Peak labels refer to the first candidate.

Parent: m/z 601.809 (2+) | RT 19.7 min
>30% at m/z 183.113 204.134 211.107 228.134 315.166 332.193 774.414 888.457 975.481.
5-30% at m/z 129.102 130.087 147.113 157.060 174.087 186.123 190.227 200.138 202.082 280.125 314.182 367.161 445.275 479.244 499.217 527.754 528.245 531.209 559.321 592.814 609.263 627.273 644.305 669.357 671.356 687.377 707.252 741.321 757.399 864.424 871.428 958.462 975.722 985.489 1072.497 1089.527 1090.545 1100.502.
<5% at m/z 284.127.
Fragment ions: y1 at 147.113, y2 at 204.134, y3 at 332.193, y4 at 445.275, y5 at 559.321, y6 at 687.377, y7 at 774.414, y8 at 888.457, y9 at 975.481, y10 at 1089.527, b2 at 228.134, b3 at 315.166, b6 at 644.305, b8 at 871.428, y1-H2O at 129.102, y1-NH3 at 130.087, y2-H2O at 186.123, y3-H2O at 314.182, y9-NH3 at 958.462, y9-H2O++ at 479.244, y10-NH3 at 1072.497, b2-NH3 at 211.107, b5-NH3 at 499.217, b6-NH3 at 627.273, b7-NH3 at 741.321, a2 at 200.138, internal-NS-CO at 174.087, internal-NS at 202.082
ID: LNSNSQNIQGK [secure]
Formula: C48H83N17O19; Calculated monoisotopic mass: 1201.6051 Da; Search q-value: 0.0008; Protein: SEA domain-containing protein (RvY_16129-2, A0A1D1VXD7); Neutral mass: 1201.603 Da; Order taken from the database: none

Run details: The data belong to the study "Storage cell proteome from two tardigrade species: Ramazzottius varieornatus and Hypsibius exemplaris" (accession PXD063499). The study covers Ramazzottius varieornatus and Hypsibius exemplaris. Sample conditions: material: storage cells; treatment: starved 48 h. The sample was digested using trypsin. Tandem mass spectra were obtained on Orbitrap Exploris 480 by means of HCD fragmentation.